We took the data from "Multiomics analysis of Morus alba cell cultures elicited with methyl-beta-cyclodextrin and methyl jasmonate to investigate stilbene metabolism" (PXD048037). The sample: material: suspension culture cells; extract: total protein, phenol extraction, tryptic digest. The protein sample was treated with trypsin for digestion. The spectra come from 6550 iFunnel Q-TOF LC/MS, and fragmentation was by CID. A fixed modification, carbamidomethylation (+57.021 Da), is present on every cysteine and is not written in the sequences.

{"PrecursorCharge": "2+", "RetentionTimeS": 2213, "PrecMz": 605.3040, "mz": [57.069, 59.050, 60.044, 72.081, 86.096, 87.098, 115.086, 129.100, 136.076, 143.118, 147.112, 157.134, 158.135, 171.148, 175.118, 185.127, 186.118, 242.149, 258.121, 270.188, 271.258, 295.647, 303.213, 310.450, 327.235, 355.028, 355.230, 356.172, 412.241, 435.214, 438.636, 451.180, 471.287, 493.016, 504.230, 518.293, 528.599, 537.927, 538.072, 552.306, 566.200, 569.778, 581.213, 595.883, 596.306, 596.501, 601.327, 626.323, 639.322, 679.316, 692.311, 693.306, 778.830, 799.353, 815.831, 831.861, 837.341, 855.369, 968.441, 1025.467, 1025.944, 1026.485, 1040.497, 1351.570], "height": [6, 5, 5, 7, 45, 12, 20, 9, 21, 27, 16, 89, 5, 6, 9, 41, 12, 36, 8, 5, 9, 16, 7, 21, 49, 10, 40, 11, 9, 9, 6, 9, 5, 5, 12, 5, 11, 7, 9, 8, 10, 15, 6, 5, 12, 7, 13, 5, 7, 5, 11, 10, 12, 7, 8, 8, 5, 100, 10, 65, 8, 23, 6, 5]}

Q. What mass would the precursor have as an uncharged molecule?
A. 1208.593 Da, which is the difference m/z − 1.00728 multiplied by 2.

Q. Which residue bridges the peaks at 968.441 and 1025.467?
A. The spacing of 57.026 matches glycine (G), whose residue mass is 57.021.

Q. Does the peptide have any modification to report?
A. No modifications to list.

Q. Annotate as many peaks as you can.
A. Imm-L/I at 86.096 | y1-18 at 129.100 | Imm-Y at 136.076 | y1 at 147.112 | a2 at 157.134 | b2 at 185.127 | b3 at 242.149 | a4 at 327.235 | b4 at 355.230 | internal YTDA at 451.180 | y9-18(2+) at 504.230 | b5 at 518.293 | y10(2+) at 569.778 | precursor-18(2+) at 596.306 | b6-18 at 601.327 | y6 at 692.311 | y7-18 at 837.341 | y7 at 855.369 | y8 at 968.441 | y9 at 1025.467

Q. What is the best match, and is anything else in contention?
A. ALGIYTDAEEK
Estimated confidence: high
Next best: nothing close

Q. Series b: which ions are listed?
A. b2, b3, b4 and b5.

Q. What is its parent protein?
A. Chalcone-flavonone isomerase family protein (CHI2, A0A8B6QJ11), residues 121 to 131 (shared; other genes: 1).

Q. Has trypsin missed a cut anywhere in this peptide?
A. No missed cleavages.

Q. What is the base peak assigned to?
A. Peak m/z 855.369 -> y7: the last 7 residues (YTDAEEK), charge 1+.